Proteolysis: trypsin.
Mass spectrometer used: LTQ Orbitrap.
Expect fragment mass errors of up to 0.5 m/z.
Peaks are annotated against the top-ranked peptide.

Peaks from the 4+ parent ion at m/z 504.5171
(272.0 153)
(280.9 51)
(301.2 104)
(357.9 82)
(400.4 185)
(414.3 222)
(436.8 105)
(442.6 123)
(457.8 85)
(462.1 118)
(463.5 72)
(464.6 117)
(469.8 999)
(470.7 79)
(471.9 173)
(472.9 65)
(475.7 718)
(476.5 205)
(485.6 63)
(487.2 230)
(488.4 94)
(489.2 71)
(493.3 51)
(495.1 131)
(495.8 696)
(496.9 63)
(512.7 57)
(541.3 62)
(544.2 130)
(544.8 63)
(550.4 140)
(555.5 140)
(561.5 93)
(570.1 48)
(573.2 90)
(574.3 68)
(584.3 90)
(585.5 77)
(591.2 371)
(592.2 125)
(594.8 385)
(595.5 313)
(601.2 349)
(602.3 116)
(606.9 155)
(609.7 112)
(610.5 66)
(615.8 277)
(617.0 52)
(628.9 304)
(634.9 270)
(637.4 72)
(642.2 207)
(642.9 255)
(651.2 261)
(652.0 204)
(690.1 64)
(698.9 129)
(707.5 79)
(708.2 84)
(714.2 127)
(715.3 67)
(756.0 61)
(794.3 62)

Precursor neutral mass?
(m/z − 1.00728) × 4 = 2014.039 Da.

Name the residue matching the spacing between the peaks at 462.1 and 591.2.
The difference is 129.1, which corresponds to glutamate (E), residue mass 129.0.

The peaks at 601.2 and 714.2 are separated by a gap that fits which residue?
The step is 113.0; leucine or isoleucine (L/I) has residue mass 113.1 and matches it.

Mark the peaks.
272.0 -> y2, 301.2 -> y5++, 414.3 -> b7++, 462.1 -> b4, 464.6 -> b8++, 475.7 -> y13+++, 487.2 -> y4, 488.4 -> y4 M+1, 493.3 -> b9++, 544.2 -> y10++, 550.4 -> b10++, 573.2 -> b5-H2O, 591.2 -> b5, 592.2 -> b5 M+1, 594.8 -> y11++, 601.2 -> y5, 602.3 -> y5 M+1, 615.8 -> b11++ or y16+++, 651.2 -> b12++, 698.9 -> b13-H2O++, 708.2 -> b13++, 714.2 -> y6, 715.3 -> y6 M+1

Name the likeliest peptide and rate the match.
LGYKEVHTGNMAINSKPR - confident

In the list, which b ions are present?
b4, b5, b7, b8, b9, b10, b12 and b13.

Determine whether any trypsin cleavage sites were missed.
1; cleavage was missed after K4.

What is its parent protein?
2-methyl-1,2-propanediol dehydrogenase (mpdB, A0A2P4RMC6, Ralstonia pickettii), residues 170 to 187.